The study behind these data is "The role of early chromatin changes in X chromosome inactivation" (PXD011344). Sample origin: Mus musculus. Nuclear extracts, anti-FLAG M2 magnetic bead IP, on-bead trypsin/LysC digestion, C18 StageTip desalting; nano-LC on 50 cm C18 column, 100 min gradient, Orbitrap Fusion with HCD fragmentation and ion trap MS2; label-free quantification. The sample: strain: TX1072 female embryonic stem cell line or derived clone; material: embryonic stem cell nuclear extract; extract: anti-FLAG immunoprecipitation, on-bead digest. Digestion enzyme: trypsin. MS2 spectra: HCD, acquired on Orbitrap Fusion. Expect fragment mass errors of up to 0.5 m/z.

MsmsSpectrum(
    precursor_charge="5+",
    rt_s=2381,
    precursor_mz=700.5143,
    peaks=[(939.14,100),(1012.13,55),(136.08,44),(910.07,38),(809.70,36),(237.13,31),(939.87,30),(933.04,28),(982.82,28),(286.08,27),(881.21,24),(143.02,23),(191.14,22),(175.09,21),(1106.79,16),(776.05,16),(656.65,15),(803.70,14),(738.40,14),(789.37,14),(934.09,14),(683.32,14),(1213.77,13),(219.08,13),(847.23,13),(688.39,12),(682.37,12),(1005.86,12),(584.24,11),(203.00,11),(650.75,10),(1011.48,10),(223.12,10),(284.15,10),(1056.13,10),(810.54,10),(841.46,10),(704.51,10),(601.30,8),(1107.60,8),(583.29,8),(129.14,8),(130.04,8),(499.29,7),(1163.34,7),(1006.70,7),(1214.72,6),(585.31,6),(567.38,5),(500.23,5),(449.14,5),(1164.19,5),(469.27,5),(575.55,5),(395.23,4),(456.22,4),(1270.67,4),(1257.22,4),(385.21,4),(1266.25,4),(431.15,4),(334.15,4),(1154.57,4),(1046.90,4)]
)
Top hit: DSTYSMSSTLTLTKDEYERHNSYTCEATHK
Probability: 0.99
Elemental formula: C146H224N40O56S2
Calculated mass: 3497.5351 Da
Mass error: -0.0 ppm
Share of listed intensity explained: 52%
Cleavages seen: 15 of 29
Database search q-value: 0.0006
Assignments: 129.14 (y1-H2O) | 136.08 (imm Y) | 175.09 (a2) | 203.00 (b2) | 284.15 (y2) | 286.08 (b3-H2O) | 385.21 (y3) | 395.23 (y7^2) | 449.14 (b4-H2O) | 456.22 (y4) | 567.38 (y5-H2O) | 688.39 (y6) | 704.51 (y17^3) | 776.05 (y19^3) | 789.37 (y7) | 809.70 (y20^3) | 847.23 (y21^3) | 881.21 (b16^2) | 910.07 (y23^3) | 939.14 (y24^3) | 982.82 (y25^3 or y16-H2O^2) | 1011.48 (y26^3) | 1056.13 (y17^2) | 1106.79 (y18^2) | 1163.34 (y19^2) | 1213.77 (y20^2)